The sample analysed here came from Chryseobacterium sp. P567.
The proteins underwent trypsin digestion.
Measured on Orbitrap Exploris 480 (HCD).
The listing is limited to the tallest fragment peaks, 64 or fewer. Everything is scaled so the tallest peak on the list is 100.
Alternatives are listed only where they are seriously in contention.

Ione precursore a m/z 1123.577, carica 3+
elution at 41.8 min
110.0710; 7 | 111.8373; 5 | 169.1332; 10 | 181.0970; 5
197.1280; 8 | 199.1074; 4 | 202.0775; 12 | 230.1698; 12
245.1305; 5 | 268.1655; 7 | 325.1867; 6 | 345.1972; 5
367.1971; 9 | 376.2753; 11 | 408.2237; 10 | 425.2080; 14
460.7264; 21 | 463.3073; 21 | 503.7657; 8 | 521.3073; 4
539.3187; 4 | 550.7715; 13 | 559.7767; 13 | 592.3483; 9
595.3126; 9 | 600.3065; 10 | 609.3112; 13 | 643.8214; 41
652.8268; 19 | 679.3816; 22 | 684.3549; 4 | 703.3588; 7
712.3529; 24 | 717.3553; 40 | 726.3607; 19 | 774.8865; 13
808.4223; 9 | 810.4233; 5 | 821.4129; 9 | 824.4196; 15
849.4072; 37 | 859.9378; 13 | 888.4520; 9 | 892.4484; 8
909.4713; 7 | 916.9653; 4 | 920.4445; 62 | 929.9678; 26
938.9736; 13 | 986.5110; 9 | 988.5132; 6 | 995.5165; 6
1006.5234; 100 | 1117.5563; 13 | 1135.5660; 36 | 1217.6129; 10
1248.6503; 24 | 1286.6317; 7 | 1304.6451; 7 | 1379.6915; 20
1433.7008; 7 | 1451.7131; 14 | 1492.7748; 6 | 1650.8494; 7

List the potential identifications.
[TMT6plex]-DYGFHAPTVSFPVAGTLMIEPTESESK[TMT6plex], probability 99%

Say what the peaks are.
1006.52 [y7] | 920.44 [b6] | 643.82 [b10-H2O²⁺] | 717.36 [b11-H2O²⁺] | 849.41 [b5] | 1135.57 [y8] | 929.97 [b16-H2O²⁺] | 712.35 [b4] | 1248.65 [y9] | 679.38 [y4] | 460.73 [b6²⁺] | 463.31 [y2] | 1379.69 [y10] | 726.36 [b11²⁺] | 652.83 [b10²⁺] | 824.42 [b13²⁺] | 425.21 [b5²⁺] | 1451.71 [b11] | 859.94 [b14²⁺] | 609.31 [b9²⁺] | 559.78 [b8²⁺] | 774.89 [b12²⁺] | 938.97 [b16²⁺] | 550.77 [b8-H2O²⁺] | 230.17 [intact tag] | 376.28 [y1] | 1217.61 [b9] | 169.13 [PV-CO internal] | 600.31 [b9-H2O²⁺] | 808.42 [y5] | 821.41 [a5] | 986.51 [b17-H2O²⁺] | 592.35 [y3] | 888.45 [b15²⁺] | 197.13 [PV internal] | 503.77 [y7²⁺] | 892.45 [y6-NH3] | 909.47 [y6] | 1650.85 [y13] | 268.17 [PVA internal] | 1304.65 [b10] | 1433.70 [b11-H2O] | 110.07 [H immonium] | 1286.63 [b10-H2O] | 325.19 [PVAG internal] | 988.51 [y7-H2O] | 1492.77 [y11] | 995.52 [b17²⁺] | 345.20 [b1] | 245.13 [FP internal] | 181.10 [PT-H2O internal] | 199.11 [PT internal] | 539.32 [PVAGTL internal] | 684.35 [a4]

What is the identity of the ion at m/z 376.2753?
m/z 376.2753 is due to y1, that is, the last residue (K), charge 1+.

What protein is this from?
glycine dehydrogenase (aminomethyl-transferring) (gcvP, A0AAD0YVB1, Chryseobacterium indologenes), residues 831 to 857; it is shared, with other genes numbering 2.

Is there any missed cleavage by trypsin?
None were missed.

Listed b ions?
b1, b4, b5, b6, b8, b9, b10, b11, b12, b13, b14, b15, b16 and b17.